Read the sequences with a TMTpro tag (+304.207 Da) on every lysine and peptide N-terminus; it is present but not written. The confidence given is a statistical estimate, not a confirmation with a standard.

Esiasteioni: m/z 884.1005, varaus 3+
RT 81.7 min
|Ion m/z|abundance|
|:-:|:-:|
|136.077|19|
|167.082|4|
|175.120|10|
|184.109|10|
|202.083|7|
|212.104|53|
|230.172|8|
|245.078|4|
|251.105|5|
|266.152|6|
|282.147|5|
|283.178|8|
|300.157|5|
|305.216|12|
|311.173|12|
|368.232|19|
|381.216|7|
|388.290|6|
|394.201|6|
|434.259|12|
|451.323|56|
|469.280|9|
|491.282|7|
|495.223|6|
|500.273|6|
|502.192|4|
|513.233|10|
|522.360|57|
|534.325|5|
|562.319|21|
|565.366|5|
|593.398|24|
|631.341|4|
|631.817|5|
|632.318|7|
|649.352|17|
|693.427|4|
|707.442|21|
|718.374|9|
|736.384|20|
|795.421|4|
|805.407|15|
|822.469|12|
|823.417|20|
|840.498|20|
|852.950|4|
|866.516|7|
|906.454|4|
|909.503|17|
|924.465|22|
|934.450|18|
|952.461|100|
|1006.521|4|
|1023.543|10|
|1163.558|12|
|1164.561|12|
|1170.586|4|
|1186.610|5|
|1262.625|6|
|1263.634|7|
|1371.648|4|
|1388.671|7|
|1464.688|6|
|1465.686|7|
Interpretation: EGASSSEPNVSDYNSDNAAK
Probability: 99%
Could also be: none
Modified residues: only the fixed ones
Chemical formula: C97[13C]14H174N26[15N]4O44
Precursor mass error: +5.5 ppm
Intensity explained: 79%
Bond coverage: 17 of 19
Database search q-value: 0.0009
Protein match: Diacylglycerol kinase gamma (Dgkg, Q91WG7)
Protein positions: 93-112
Protein's organism: Mus musculus
Order not fixed by the main ion series: P8-N9, S11-D12
Ions assigned:
952.461	b7
522.360	y2
451.323	y1
212.104	int. PN
593.398	y3
924.465	a7
707.442	y4
562.319	b3
736.384	b5
823.417	b6
136.077	imm Y
934.450	b7-H2O
649.352	b4
909.503	y6
805.407	b6-H2O
311.173	int. PNV
1164.561	b9 13C
434.259	b1
1163.558	b9
305.216	whole tag
822.469	y5
1023.543	y7
513.233	int. PNVSD
184.109	int. PN-CO
718.374	b5-H2O
1388.671	y10
491.282	b2
1263.634	b10 13C
1465.686	b12 13C
202.083	int. NS
1262.625	b10
1464.688	b12
534.325	a3
1186.610	y8
1371.648	y10-NH3
1006.521	y7-NH3
631.341	b4-H2O
795.421	a6

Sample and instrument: Organism(s): Mus musculus. Hippocampal tissue fractions run on short gels, in-gel trypsin digestion, TMT18-plex labelling, pooled, basic pH RP fractionation, nano C18 90 min gradient LC-MS/MS on Orbitrap Exploris 480, data-dependent HCD. Experimental condition: run type: fraction series; material: hippocampus; fraction: 20. Proteins were cut into peptides with trypsin. The mass spectrometer used was Orbitrap Exploris 480, with HCD as the fragmentation method.